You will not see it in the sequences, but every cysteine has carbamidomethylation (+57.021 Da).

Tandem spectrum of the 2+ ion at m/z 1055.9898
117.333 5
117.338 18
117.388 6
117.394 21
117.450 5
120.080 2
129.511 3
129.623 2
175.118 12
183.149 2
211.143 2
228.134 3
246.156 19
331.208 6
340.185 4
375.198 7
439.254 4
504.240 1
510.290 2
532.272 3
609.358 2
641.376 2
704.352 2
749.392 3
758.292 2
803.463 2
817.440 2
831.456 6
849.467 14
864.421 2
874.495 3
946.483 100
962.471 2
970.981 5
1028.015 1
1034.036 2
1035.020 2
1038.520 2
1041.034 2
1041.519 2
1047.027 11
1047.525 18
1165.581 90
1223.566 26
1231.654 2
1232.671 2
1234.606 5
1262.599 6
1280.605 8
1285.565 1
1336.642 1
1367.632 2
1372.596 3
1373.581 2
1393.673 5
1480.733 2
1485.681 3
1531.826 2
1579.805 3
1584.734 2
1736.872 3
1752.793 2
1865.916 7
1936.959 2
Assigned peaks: 175.118 -> y(1), 331.208 -> y(3), 749.392 -> y(7), 864.421 -> y(8), 1223.566 -> y(11), 1336.642 -> y(12), 1393.673 -> y(13), 1752.793 -> y(17), 228.134 -> b(3), 758.292 -> b(9)-NH3, 120.080 -> Imm-F
Proposed sequence: VGAMGGNMGIPFDDGVFDGVR
Confidence in the match: good, 90%
Competing matches: none found
Mods: none | Monoisotopic mass: 2109.9612 Da | Share of listed intensity explained: 13% | Bond coverage: 9 of 20 | Source protein: Jacalin-type lectin domain-containing protein (HID58_028437, A0ABQ8CA96) | Position in protein: 1950-1970 | Measured neutral mass: 2109.965 Da | Residues whose order the peaks leave open: V1-A3, G5-M8, P11-D13, G15-D18, G19-V20

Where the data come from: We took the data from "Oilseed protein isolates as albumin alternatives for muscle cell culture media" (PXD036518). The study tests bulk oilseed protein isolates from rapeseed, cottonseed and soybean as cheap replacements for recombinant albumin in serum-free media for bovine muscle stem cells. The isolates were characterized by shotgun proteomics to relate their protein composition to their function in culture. Digest: trypsin. Mass spectrometer Orbitrap Exploris 480, fragmentation HCD.